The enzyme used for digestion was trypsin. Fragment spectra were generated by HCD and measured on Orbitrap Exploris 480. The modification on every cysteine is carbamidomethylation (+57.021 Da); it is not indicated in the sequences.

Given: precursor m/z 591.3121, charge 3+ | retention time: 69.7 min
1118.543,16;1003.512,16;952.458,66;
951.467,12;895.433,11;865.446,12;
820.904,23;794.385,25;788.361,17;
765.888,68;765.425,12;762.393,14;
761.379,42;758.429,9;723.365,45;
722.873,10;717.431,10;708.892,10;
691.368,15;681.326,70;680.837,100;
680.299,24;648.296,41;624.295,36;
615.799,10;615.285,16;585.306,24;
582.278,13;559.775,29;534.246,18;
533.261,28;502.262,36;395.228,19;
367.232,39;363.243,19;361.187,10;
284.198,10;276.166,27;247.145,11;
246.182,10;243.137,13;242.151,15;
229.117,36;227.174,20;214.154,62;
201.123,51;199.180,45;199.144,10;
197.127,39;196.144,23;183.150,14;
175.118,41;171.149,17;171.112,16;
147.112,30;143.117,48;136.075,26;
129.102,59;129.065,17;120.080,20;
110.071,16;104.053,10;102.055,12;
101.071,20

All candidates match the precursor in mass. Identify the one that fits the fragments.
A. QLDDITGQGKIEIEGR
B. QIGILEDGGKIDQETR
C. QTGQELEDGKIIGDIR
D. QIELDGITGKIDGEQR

Option B: QIGILEDGGKIDQETR.

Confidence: near certain, 99%
Fragment matches:
101.071 a1
102.055 immonium E
175.118 y1
214.154 a2
242.151 b2
276.166 y2
284.198 int. IGI
395.228 b4-NH3
502.262 y9 2+
533.261 y4
559.775 y10 2+
585.306 precursor-H2O 3+
615.285 y11-H2O 2+
624.295 y11 2+
648.296 y5
680.837 y12 2+
761.379 y6
765.888 y14 2+
865.446 b9-H2O
1003.512 y9
1118.543 y10